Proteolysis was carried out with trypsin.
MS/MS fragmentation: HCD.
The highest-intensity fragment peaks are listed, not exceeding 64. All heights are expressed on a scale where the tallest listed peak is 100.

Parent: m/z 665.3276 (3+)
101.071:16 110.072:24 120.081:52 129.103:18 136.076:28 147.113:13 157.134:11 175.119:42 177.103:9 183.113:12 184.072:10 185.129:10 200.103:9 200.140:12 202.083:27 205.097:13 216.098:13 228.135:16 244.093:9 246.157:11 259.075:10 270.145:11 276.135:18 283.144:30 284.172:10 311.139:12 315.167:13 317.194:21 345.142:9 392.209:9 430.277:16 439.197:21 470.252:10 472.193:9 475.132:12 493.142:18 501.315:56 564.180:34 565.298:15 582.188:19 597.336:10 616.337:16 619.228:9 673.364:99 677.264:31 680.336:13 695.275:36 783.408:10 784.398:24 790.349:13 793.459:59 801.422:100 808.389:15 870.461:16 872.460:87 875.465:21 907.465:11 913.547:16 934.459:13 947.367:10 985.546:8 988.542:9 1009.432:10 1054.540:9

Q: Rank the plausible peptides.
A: EM(+15.99)SM(+15.99)ALLSNLAQGDALAAR
Probability correct: 99%

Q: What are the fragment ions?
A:
101.07 → imm Q
157.13 → internal-AL-CO
175.12 → y1
184.07 → internal-SN-H2O
185.13 → internal-AL
200.10 → internal-AQ
200.14 → internal-NL-CO
202.08 → internal-SN
228.14 → internal-NL
244.09 → internal-GDA
246.16 → y2
259.08 → b2-H2O
315.17 → internal-LSN
317.19 → y3
392.21 → y8-H2O++
430.28 → y4
493.14 → b4-H2O
501.32 → y5
564.18 → b5-H2O
582.19 → b5
616.34 → y6
673.36 → y7
677.26 → b6-H2O
695.28 → b6
783.41 → y8-H2O
784.40 → y8-NH3
790.35 → b7-H2O
801.42 → y8
872.46 → y9
985.55 → y10
1009.43 → b9
Probably co-isolated: GFAFVQYVNER (2+, m/z 665.33): b2 205.10, b3 276.14, y5 680.34, y7 907.47, y8 1054.54